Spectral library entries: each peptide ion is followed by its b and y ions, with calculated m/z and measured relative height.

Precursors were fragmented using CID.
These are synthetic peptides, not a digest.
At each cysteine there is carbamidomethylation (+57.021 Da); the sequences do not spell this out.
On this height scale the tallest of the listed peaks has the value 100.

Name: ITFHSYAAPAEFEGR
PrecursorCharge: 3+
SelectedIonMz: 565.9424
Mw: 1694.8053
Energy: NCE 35
masses: [175.119, 215.139, 232.140, 254.629, 319.151, 354.669, 361.183, 362.207, 375.184, 403.196, 410.703, 438.714, 446.222, 474.233, 494.748, 499.266, 508.251, 530.267, 555.764, 586.298, 594.788, 599.280, 637.294, 667.810, 668.322, 708.331, 732.843, 741.344, 749.362, 761.354, 791.868, 805.384, 820.399, 876.421, 891.436, 947.458, 988.489, 1059.526, 1188.568, 1197.553]
heights: [1, 1, 3, 1, 1, 1, 3, 1, 1, 100, 1, 6, 7, 1, 10, 1, 10, 11, 1, 1, 7, 1, 10, 1, 3, 7, 3, 2, 1, 1, 1, 17, 4, 1, 38, 1, 1, 1, 1, 1]
label: ["y1", "b2", "y2", "y4^2+", "y5^2+", "y6^2+", "y3", "b3", "b6^2+", "y7^2+", "b7^2+", "y8^2+", "b8^2+", "y9^2+", "b9^2+", "b4", "y4", "b10^2+", "y10^2+", "b5", "b11^2+", "y11^2+", "y5", "y12^2+", "b12^2+", "y6", "b13^2+", "y13^2+", "b6", "b14^2+", "y14^2+", "y7", "b7", "y8", "b8", "y9", "b9", "b10", "b11", "y11"]

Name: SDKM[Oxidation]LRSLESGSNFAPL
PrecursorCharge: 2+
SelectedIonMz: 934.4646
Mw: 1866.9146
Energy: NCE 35
masses: [300.192, 331.161, 447.260, 474.253, 478.197, 561.303, 582.290, 591.281, 639.328, 648.335, 654.317, 705.357, 711.338, 747.382, 769.388, 784.872, 792.389, 820.391, 833.435, 868.917, 921.431, 947.498, 1034.515, 1076.541, 1121.547, 1163.573, 1220.594, 1277.648, 1307.626, 1390.733, 1421.669, 1537.768, 1568.737, 1639.774, 1665.863]
heights: [2, 1, 1, 1, 1, 1, 1, 1, 1, 1, 1, 3, 8, 8, 2, 16, 5, 100, 27, 13, 2, 5, 1, 18, 2, 5, 4, 2, 2, 1, 4, 1, 8, 34, 1]
label: ["y3", "b3", "y4", "b8^2+", "b4", "y5", "b10^2+", "b5", "y12^2+", "y6", "b12^2+", "y7", "b13^2+", "b6", "y14^2+", "b14^2+", "y8", "b15^2+", "y15^2+", "b16^2+", "y9", "b8", "y10", "b9", "y11", "b10", "b11", "y12", "b12", "y13", "b13", "y14", "b14", "b15", "y15"]

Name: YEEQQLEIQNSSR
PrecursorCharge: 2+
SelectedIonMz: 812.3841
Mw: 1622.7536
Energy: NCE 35
masses: [262.151, 293.113, 349.183, 417.209, 422.156, 463.226, 473.751, 537.781, 550.214, 591.284, 601.810, 666.331, 678.273, 704.369, 730.852, 791.357, 833.411, 920.400, 946.495, 1033.484, 1074.554, 1161.542, 1202.612, 1275.585, 1331.655, 1362.617, 1449.649, 1460.698]
heights: [4, 14, 14, 1, 11, 38, 2, 1, 19, 88, 4, 11, 30, 90, 3, 40, 100, 38, 61, 53, 40, 29, 23, 12, 9, 5, 3, 1]
label: ["y2", "b2", "y3", "y7^2+", "b3", "y4", "y8^2+", "y9^2+", "b4", "y5", "y10^2+", "y11^2+", "b5", "y6", "y12^2+", "b6", "y7", "b7", "y8", "b8", "y9", "b9", "y10", "b10", "y11", "b11", "b12", "y12"]

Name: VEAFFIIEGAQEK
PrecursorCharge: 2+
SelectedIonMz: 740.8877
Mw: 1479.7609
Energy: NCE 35
masses: [229.118, 276.155, 300.155, 331.161, 404.214, 447.224, 475.251, 517.779, 532.273, 591.314, 594.292, 626.832, 661.315, 691.354, 707.376, 774.399, 820.460, 887.483, 949.503, 1006.524, 1034.552, 1077.562, 1181.620, 1205.620, 1252.657, 1334.663, 1381.700]
heights: [8, 5, 13, 1, 16, 13, 22, 1, 100, 3, 21, 6, 62, 3, 56, 92, 37, 60, 63, 17, 62, 31, 18, 12, 26, 11, 1]
label: ["b2", "y2", "b3", "y6^2+", "y3", "b4", "y4", "y9^2+", "y5", "y10^2+", "b5", "y11^2+", "y6", "y12^2+", "b6", "y7", "b7", "y8", "b8", "b9", "y9", "b10", "y10", "b11", "y11", "b12", "y12"]

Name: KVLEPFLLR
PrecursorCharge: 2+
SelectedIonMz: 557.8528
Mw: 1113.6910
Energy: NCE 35
masses: [175.119, 228.171, 235.652, 274.681, 284.179, 288.203, 323.208, 341.255, 387.729, 401.287, 444.271, 470.297, 493.805, 548.355, 567.350, 645.408, 714.419, 774.451, 827.503, 887.535, 940.587, 986.603]
heights: [2, 7, 1, 1, 1, 2, 7, 5, 1, 2, 1, 21, 1, 11, 1, 100, 1, 33, 2, 96, 5, 53]
label: ["y1", "b2", "b4^2+", "y4^2+", "b5^2+", "y2", "y5^2+", "b3", "y6^2+", "y3", "y7^2+", "b4", "y8^2+", "y4", "b5", "y5", "b6", "y6", "b7", "y7", "b8", "y8"]

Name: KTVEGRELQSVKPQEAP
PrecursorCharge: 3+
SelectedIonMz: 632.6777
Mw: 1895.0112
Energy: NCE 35
masses: [187.108, 230.150, 258.145, 316.150, 329.218, 335.182, 336.195, 428.232, 444.209, 457.259, 458.261, 492.261, 515.282, 521.288, 541.262, 548.803, 564.804, 613.325, 614.338, 669.357, 671.383, 678.386, 691.375, 719.886, 726.912, 768.425, 784.407, 790.941, 800.426, 833.942, 855.457, 855.463, 884.465, 890.981, 913.510, 983.516, 1041.569, 1096.600, 1128.601, 1227.669, 1355.764, 1381.743]
heights: [1, 1, 1, 1, 1, 1, 1, 1, 2, 2, 4, 1, 4, 8, 6, 3, 10, 4, 38, 4, 1, 4, 2, 9, 6, 2, 6, 3, 2, 13, 15, 15, 70, 100, 4, 1, 2, 1, 1, 4, 1, 1]
label: ["y2", "b2", "b5^2+", "y3", "b3", "y6^2+", "b6^2+", "y8^2+", "y4", "b8^2+", "b4", "y9^2+", "b5", "b9^2+", "y5", "y10^2+", "b10^2+", "y11^2+", "b11^2+", "y6", "b6", "b12^2+", "y12^2+", "y13^2+", "b13^2+", "y7", "y14^2+", "b14^2+", "b7", "y15^2+", "y8", "b15^2+", "y16^2+", "b16^2+", "b8", "y9", "b9", "y10", "b10", "b11", "b12", "y12"]